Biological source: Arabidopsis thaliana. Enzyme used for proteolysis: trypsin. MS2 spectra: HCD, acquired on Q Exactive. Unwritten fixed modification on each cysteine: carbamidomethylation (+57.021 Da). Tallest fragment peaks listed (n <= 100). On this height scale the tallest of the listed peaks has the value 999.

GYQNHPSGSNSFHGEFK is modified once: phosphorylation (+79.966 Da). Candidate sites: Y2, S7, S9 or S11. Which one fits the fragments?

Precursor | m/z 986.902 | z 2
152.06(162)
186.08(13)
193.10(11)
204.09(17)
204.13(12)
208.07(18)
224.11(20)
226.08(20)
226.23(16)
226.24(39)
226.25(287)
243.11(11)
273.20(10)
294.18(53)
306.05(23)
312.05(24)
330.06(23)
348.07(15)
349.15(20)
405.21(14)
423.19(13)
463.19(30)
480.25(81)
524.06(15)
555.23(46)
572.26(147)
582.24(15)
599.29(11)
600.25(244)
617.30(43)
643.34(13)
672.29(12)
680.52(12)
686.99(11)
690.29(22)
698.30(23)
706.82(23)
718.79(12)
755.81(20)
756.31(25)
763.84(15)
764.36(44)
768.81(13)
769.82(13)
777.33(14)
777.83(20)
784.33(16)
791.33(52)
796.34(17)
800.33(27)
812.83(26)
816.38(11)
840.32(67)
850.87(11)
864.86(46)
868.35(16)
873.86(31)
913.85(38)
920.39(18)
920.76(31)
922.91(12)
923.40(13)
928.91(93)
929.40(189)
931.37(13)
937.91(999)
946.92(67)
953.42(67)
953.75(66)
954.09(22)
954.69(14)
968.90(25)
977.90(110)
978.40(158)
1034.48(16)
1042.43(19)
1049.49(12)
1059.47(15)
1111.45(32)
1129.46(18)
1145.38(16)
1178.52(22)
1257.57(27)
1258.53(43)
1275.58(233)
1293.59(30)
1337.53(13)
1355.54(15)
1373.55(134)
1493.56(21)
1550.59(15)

The fragment evidence, y7 at 931.37 and b10 at 1042.43, agrees with S11 but not with S9. The ion evidence from b7 at 784.33, y7 at 931.37 and b10 at 1042.43 matches a modified S11 and not a modification on S7. Putting the modification on S11 matches b4 at 463.19, b5 at 600.25 and y12 at 1373.55; putting it on Y2 does not. The modification lies on S11, hence GYQNHPSGSNS[+79.9663]FHGEFK.

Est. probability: 0.95
Interpreted peaks:
y2 +FK	294.18
y4 +GE	480.25
y5 +H	617.30
y7 +S[+79.9663]F	931.37
y12	1373.55
y13²⁺ +H	755.81
y14²⁺ +N	812.83
b3 +GYQ	349.15
b4 +N	463.19
b5 +H	600.25
b7 +PS	784.33
b10 +GSN	1042.43
b13 +S[+79.9663]FH	1493.56
b14 +G	1550.59
b15²⁺ +E	840.32
b16²⁺ +F	913.85
y3-H2O	405.21
y5-H2O	599.29
y9-H3PO4	1034.48
y11-H3PO4	1178.52
y12-H3PO4	1275.58
y12-H2O	1355.54
y13-H3PO4²⁺	706.82
y14-H3PO4²⁺	763.84
y15-NH3²⁺	868.35
b5-H2O	582.24
b11-H3PO4	1111.45
b12-H3PO4	1258.53
b13-H3PO4²⁺	698.30
b15-H3PO4²⁺	791.33
b16-H3PO4²⁺	864.86
a2	193.10
a5	572.26
parent-H3PO4²⁺	937.91
parent-H2O²⁺	977.90
parent-NH3²⁺	978.40
int QN	243.11
y13²⁺ 13C	756.31